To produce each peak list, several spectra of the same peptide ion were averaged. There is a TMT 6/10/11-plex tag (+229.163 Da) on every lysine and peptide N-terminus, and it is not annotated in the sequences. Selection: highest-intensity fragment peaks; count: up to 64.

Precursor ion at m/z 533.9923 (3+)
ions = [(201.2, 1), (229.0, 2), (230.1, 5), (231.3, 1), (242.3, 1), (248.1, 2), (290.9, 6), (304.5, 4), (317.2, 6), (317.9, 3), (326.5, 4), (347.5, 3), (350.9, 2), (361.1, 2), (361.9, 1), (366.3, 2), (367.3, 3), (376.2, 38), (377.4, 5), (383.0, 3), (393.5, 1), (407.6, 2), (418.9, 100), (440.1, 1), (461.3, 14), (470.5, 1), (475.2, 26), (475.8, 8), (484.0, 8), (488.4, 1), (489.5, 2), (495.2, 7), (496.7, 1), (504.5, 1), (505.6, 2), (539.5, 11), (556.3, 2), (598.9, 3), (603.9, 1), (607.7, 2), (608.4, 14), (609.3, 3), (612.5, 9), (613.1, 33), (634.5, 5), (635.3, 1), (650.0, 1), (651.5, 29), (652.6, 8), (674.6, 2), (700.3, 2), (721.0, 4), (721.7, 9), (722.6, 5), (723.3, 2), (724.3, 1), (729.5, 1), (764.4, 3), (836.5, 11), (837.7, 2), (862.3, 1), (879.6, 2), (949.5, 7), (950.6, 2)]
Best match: HAGIIDIQFK 0.99
Modified residues: only the fixed ones
Calculated mass: 1598.9550 Da
Share of listed intensity explained: 68%
Bonds covered: 8 of 9
Identified fragments: 367.3 -> b1, 376.2 -> y1, 377.4 -> y1 M+1, 418.9 -> b6²⁺, 475.2 -> b7²⁺, 495.2 -> b3, 539.5 -> b8²⁺, 608.4 -> b4, 609.3 -> b4 M+1, 613.1 -> b9²⁺, 651.5 -> y3, 652.6 -> y3 M+1, 764.4 -> y4, 836.5 -> b6, 837.7 -> b6 M+1, 879.6 -> y5, 949.5 -> b7, 950.6 -> b7 M+1

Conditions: The biological source of the sample is Zea mays. These are CID spectra. Fragment tolerance: 0.5 m/z.